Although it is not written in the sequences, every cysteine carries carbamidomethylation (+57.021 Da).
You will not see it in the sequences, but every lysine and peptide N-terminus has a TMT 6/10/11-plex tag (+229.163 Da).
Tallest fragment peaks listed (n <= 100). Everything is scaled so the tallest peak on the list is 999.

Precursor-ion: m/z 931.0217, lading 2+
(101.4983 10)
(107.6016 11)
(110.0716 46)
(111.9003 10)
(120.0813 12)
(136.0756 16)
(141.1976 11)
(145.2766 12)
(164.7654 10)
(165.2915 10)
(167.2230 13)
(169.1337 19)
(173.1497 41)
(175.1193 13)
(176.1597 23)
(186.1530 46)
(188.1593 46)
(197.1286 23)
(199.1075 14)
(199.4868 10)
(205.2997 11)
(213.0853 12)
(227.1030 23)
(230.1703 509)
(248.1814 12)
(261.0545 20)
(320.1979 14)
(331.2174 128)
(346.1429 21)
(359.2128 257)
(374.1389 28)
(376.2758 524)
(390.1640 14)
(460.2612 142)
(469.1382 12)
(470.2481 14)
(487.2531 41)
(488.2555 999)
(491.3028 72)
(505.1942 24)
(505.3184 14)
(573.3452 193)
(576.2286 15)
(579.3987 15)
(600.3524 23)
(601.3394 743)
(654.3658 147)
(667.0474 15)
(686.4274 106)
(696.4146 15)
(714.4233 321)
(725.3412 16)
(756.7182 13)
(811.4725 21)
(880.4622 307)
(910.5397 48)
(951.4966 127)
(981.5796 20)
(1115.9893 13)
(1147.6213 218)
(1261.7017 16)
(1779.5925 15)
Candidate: EEIIPVAPEYDK (0.99)
Modified residues: only the fixed ones
Calculated mass: 1860.0286 Da
Error: +0.1 ppm
Cleavages seen: 10 of 11
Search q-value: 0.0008
Source protein: Medium-chain specific acyl-CoA dehydrogenase, mitochondrial (Acadm, P45952)
Location: 58-69
Protein's organism: Mus musculus
Neutral mass: 1860.029 Da
Fragment matches: 136.08 = immonium Y; 169.13 = internal PV-CO; 197.13 = internal PV; 199.11 = internal PE-CO; 227.10 = internal PE; 230.17 = whole tag; 331.22 = a1; 359.21 = b1; 376.28 = y1; 390.16 = internal PEY; 460.26 = a2; 470.25 = b2-H2O; 488.26 = b2; 491.30 = y2; 505.19 = internal PEYD; 573.35 = a3; 601.34 = b3; 654.37 = y3; 686.43 = a4; 696.41 = b4-H2O; 714.42 = b4; 811.47 = b5; 880.46 = y5; 910.54 = b6; 951.50 = y6; 981.58 = b7; 1147.62 = y8

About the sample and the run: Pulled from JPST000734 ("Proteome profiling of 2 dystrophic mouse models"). The specimen is from Mus musculus. The sample: strain: C57BL/6 background; material: tibialis anterior muscle; health: mixed: healthy and Duchenne muscular dystrophy models; time: 80 weeks of age; multiplexed genotypes: wild type, mdx, mdx52 (3 mice each); fraction: IEF fraction 13. Enzyme: trypsin. For these measurements the instrument was Q Exactive and fragmentation was done by HCD.